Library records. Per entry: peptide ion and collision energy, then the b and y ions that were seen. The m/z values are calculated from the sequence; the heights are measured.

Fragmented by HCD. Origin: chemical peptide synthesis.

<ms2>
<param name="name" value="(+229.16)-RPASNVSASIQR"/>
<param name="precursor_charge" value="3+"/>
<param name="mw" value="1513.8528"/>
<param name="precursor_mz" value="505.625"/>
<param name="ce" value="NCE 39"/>
<masses>661.363 550.307 175.119 506.790 378.222 574.331 503.294 471.272 427.756 760.431 755.436 670.878 606.849 303.178 416.262 1129.596 386.271 1099.606 321.200 874.474 193.639 277.684 961.506 565.302 1012.574 641.393 854.505 941.537 554.361 1032.543</masses>
<heights>100 87 65 53 49 47 40 38 17 17 15 12 11 10 10 9 8 8 7 7 6 4 4 3 3 2 2 2 1 1</heights>
<ion>"y_6" "b_9²⁺" "y_1" "b_8²⁺" "b_5²⁺" "y_5" "y_4" "b_7²⁺" "b_6²⁺" "y_7" "b_5" "b_11²⁺" "b_10²⁺" "y_2" "y_3" "y_11" "b_1" "b_9" "b_4²⁺" "y_8" "b_1²⁺" "b_3²⁺" "y_9" "y_11²⁺" "b_8" "b_4" "b_6" "b_7" "b_3" "y_10"</ion>
</ms2>

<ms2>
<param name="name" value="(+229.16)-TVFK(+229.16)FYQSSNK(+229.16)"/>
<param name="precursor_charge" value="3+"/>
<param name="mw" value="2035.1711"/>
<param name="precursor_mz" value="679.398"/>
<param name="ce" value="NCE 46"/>
<masses>331.218 577.355 430.286 664.383 376.276 490.319 955.505 467.810 792.441 541.344 1102.573 622.876 934.613 686.905 1081.681 730.419 478.256</masses>
<heights>100 73 61 47 37 24 23 18 17 15 15 9 8 6 4 3 2</heights>
<ion>"b_1" "b_3" "b_2" "y_4" "y_1" "y_2" "y_6" "b_4²⁺" "y_5" "b_5²⁺" "y_7" "b_6²⁺" "b_4" "b_7²⁺" "b_5" "y_8²⁺" "y_6²⁺"</ion>
</ms2>

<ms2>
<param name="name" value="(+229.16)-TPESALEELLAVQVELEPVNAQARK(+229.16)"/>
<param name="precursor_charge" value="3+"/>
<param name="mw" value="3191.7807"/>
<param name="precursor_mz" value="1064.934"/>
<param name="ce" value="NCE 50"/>
<masses>715.382 1086.552 828.466 957.509 331.218 644.345 376.276 557.313 1112.674 1199.636 802.510 556.841 603.414 1354.800 532.377 731.473 916.553 1241.716 1312.720 1483.843 1015.621</masses>
<heights>100 56 45 40 39 35 21 20 17 10 4 3 3 3 2 2 2 2 2 2 1</heights>
<ion>"b_5" "b_8" "b_6" "b_7" "b_1" "b_4" "y_1" "b_3" "y_8" "b_9" "y_5" "y_8²⁺" "y_3" "y_10" "y_2" "y_4" "y_6" "y_9" "b_10" "y_11" "y_7"</ion>
</ms2>

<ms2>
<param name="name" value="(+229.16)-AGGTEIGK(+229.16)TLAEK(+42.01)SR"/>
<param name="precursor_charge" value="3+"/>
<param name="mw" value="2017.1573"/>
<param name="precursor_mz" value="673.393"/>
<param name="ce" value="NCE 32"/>
<masses>687.419 793.961 693.922 645.341 859.486 922.530 586.856 637.379 432.257 175.119 630.877 729.440 879.014 802.464 301.207 632.336 846.468 758.425 358.229 745.420 602.367 830.975 516.298 815.446 751.941 262.151 561.299</masses>
<heights>100 97 87 80 78 66 61 60 59 53 52 52 45 43 40 29 29 23 17 17 15 14 13 12 11 10 10</heights>
<ion>"y_10²⁺" "b_12²⁺" "b_10²⁺" "b_5" "y_14²⁺" "b_14²⁺" "b_8²⁺" "b_9²⁺" "y_3" "y_1" "y_9²⁺" "b_11²⁺" "b_13²⁺" "y_12²⁺" "b_1" "y_5" "y_7" "b_6" "b_2" "y_6" "y_8²⁺" "y_13²⁺" "b_4" "b_7" "y_11²⁺" "y_2" "y_4"</ion>
</ms2>

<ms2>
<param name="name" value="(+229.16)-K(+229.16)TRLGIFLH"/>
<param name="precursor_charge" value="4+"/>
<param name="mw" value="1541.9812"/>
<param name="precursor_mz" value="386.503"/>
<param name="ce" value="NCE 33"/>
<masses>156.077 425.616 637.921 564.387 463.311 376.594 338.899 507.845 269.161 282.197 294.218 416.229 344.742 586.335 422.792 529.313</masses>
<heights>100 54 39 30 24 18 10 7 6 6 6 5 4 3 2 1</heights>
<ion>"y_1" "b_7³⁺" "b_7²⁺" "b_6²⁺" "b_8³⁺" "b_6³⁺" "b_5³⁺" "b_5²⁺" "y_2" "b_3³⁺" "b_1²⁺" "y_3" "b_2²⁺" "y_5" "b_3²⁺" "y_4"</ion>
</ms2>

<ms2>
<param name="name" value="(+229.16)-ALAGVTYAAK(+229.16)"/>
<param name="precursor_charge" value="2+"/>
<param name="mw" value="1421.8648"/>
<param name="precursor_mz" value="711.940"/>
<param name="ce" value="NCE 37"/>
<masses>301.207 414.291 542.350 376.276 447.313 485.328 782.461 641.418 518.350 742.466 1009.588 681.413 938.551 976.567 1122.672 905.529 1047.604 881.529</masses>
<heights>100 79 66 54 53 53 53 50 44 39 37 35 35 28 22 18 17 11</heights>
<ion>"b_1" "b_2" "b_4" "y_1" "y_2" "b_3" "y_5" "b_5" "y_3" "b_6" "y_8" "y_4" "y_7" "b_8" "y_9" "b_7" "b_9" "y_6"</ion>
</ms2>

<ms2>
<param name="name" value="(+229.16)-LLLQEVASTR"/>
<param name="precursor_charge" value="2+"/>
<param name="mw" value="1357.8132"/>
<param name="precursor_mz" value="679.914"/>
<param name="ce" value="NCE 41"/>
<masses>343.254 456.338 826.524 175.119 569.422 697.481 533.304 1016.573 903.489 790.405 925.592 434.236 662.347 276.167 996.629 363.199 1083.661</masses>
<heights>100 85 83 70 62 52 43 43 32 21 16 14 14 13 11 9 2</heights>
<ion>"b_1" "b_2" "b_5" "y_1" "b_3" "b_4" "y_5" "y_9" "y_8" "y_7" "b_6" "y_4" "y_6" "y_2" "b_7" "y_3" "b_8"</ion>
</ms2>

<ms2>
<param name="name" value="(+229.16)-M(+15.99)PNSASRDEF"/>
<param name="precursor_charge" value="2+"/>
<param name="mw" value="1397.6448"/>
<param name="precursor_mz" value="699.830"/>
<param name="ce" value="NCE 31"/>
<masses>1022.454 377.206 617.290 552.769 746.370 495.255 811.358 724.326 166.086 675.333 511.731 833.402 566.257 588.301 410.156</masses>
<heights>100 48 23 20 10 7 7 6 5 5 4 4 3 3 2</heights>
<ion>"y_9" "b_1" "b_9²⁺" "b_8²⁺" "b_5" "b_7²⁺" "y_7" "y_6" "y_1" "b_4" "y_9²⁺" "b_6" "y_4" "b_3" "y_3"</ion>
</ms2>